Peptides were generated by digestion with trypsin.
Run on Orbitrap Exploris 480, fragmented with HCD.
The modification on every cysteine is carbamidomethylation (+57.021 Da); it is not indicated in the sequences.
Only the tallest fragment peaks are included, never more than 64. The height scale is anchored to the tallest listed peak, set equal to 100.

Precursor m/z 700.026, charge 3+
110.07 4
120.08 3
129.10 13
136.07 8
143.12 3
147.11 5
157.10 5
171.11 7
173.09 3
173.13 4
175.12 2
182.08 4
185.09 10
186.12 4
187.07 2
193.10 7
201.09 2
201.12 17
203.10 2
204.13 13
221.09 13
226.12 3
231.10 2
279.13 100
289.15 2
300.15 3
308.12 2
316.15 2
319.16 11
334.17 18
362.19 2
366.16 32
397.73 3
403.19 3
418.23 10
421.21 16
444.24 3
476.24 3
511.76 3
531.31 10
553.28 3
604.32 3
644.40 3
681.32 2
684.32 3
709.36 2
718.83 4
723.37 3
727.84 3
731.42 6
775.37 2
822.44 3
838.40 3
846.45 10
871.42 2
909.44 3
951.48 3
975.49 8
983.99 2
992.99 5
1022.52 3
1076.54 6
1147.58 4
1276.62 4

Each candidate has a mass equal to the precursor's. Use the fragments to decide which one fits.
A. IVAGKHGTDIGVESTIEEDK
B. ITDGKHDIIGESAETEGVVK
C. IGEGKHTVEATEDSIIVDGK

The peptide is IGEGKHTVEATEDSIIVDGK (C). The matched b and y ions number 2 for A, 5 for B and 24 for C.

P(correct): 0.99
Fragment annotation: 110.07 [immonium H] | 129.10 [y1-H2O] | 143.12 [a2] | 147.11 [y1] | 171.11 [b2] | 186.12 [y2-H2O] | 204.13 [y2] | 300.15 [b3] | 316.15 [internal DSI] | 319.16 [y3] | 362.19 [b7^2] | 418.23 [y4] | 476.24 [b9^2] | 511.76 [b10^2] | 531.31 [y5] | 553.28 [b11-H2O^2] | 604.32 [b6-H2O] | 644.40 [y6] | 684.32 [b13^2] | 718.83 [b14-H2O^2] | 723.37 [b7] | 727.84 [b14^2] | 731.42 [y7] | 775.37 [b15-H2O^2] | 822.44 [b8] | 846.45 [y8] | 951.48 [b9] | 975.49 [y9] | 983.99 [y19-H2O^2] | 992.99 [y19^2] | 1022.52 [b10] | 1076.54 [y10] | 1147.58 [y11] | 1276.62 [y12]